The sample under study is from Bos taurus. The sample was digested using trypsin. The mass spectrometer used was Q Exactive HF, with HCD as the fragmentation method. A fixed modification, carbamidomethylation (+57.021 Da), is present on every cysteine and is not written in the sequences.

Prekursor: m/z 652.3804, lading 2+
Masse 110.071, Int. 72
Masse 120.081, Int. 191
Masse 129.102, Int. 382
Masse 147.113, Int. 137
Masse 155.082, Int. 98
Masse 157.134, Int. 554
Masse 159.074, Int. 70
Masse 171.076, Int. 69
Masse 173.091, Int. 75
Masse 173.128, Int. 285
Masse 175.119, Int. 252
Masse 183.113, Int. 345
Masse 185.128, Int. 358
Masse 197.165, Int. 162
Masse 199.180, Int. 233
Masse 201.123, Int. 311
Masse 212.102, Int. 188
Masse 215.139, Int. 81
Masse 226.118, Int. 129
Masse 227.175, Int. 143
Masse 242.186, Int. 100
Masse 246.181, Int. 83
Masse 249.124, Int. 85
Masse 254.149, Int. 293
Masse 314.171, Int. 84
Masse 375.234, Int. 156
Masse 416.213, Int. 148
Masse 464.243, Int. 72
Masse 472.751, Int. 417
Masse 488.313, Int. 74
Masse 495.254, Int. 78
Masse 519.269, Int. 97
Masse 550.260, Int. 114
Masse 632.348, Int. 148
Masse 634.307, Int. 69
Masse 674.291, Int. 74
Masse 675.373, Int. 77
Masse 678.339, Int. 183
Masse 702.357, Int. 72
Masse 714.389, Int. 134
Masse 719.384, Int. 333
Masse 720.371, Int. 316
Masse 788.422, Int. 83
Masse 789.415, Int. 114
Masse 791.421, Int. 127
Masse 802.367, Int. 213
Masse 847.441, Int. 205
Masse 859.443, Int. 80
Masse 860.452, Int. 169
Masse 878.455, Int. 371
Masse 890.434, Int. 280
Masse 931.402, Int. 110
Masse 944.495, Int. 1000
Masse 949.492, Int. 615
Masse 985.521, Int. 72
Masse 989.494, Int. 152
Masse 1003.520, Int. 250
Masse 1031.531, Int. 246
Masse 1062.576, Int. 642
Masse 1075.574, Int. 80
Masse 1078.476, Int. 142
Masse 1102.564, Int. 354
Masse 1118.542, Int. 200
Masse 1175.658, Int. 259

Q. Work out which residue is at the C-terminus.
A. Arginine, i.e. R.

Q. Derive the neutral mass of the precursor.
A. 1302.746 Da, obtained as 2 × (m/z − 1.00728).

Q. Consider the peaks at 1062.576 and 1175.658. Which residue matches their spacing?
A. The spacing of 113.082 matches leucine or isoleucine (L/I), whose residue mass is 113.084.

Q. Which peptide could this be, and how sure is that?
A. KLIASLTSDSLR
Posterior probability: 0.99

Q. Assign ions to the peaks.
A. 175.119 y1+; 375.234 y3+; 678.339 y6+; 791.421 y7+; 878.455 y8+; 949.492 y9+; 1062.576 y10+; 1175.658 y11+; 242.186 b2+; 860.452 y8-H2O+
Probable second peptide in the scan: VTASPQSLCALR/2 at m/z 651.84, with 201.123 b2+; 519.269 y4+; 719.384 y6+; 847.441 y7+; 944.495 y8+; 1031.531 y9+; 1102.564 y10+